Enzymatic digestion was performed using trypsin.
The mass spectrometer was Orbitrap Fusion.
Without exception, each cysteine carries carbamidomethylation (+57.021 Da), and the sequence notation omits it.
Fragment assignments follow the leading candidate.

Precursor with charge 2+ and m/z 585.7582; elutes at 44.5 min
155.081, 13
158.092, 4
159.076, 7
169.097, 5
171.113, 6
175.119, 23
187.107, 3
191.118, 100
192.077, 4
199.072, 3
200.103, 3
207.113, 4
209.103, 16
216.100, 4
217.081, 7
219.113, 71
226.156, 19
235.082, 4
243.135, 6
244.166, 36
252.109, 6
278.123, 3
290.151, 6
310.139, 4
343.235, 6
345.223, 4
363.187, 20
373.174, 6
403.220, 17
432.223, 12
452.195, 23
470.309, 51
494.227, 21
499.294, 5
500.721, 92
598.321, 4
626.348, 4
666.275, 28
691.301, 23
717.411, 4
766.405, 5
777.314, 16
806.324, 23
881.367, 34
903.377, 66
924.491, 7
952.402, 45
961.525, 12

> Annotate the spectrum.
191.12 [a2], 219.11 [b2], 290.15 [b3], 363.19 [y3], 494.23 [y4], 666.28 [y6], 777.31 [y7-NH3], 881.37 [y8], 952.40 [y9]

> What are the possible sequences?
AFASQGDMSEK
Confidence: 0.99
Alternatives: -
Further peaks fit a co-eluting peptide: LGPPDGSDEGAR, charge 2, m/z 585.77; its peaks: 171.11 [b2], 175.12 [y1], 432.22 [y4], 691.30 [y7], 806.32 [y8], 903.38 [y9]